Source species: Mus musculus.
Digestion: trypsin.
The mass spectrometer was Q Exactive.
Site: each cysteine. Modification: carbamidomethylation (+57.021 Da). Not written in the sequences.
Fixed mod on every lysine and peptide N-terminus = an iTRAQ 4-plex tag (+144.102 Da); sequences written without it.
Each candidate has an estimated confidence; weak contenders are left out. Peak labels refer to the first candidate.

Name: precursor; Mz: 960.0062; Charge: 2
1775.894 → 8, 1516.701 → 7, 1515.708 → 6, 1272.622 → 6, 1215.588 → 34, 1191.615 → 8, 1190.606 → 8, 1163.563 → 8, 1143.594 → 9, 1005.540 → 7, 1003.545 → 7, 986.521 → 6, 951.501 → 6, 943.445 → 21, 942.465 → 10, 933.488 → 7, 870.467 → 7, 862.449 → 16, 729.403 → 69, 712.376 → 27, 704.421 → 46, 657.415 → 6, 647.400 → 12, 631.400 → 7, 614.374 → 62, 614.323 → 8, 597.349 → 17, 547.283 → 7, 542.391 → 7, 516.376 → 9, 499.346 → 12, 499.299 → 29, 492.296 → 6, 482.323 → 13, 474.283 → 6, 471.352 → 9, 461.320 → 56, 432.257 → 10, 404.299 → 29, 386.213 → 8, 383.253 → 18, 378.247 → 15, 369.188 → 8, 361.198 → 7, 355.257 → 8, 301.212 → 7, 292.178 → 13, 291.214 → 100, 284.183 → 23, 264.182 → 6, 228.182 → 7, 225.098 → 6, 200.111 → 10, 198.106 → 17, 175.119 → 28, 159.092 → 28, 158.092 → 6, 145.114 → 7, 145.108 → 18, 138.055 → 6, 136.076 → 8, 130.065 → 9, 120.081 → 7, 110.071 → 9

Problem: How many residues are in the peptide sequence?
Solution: A total of 14 residues.

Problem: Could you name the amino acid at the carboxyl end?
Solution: Residue: lysine (K).

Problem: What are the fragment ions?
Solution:
291.214  y1
404.299  y2
461.320  y3
647.400  y4
704.421  y5
933.488  y7
1190.606  y9
301.212  b1
499.346  b3
614.374  b4
729.403  b5
986.521  b7
1215.588  b9
1515.708  b12
383.253  b2-NH3
482.323  b3-NH3
597.349  b4-NH3
712.376  b5-NH3
471.352  a3
159.092  immonium W
145.108  intact tag
1191.615  y9 13C
1516.701  b12 13C

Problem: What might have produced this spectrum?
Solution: RVVDDWANDGWGLK (confident)

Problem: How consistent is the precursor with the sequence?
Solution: The m/z calculates to 960.0043, so the error is +2.0 ppm.

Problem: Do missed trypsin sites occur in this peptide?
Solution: Yes; the enzyme missed 1, after R1.

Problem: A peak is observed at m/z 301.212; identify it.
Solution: Ion: b1. m/z: 301.212. Corresponds to the first residue (R), charge 1+.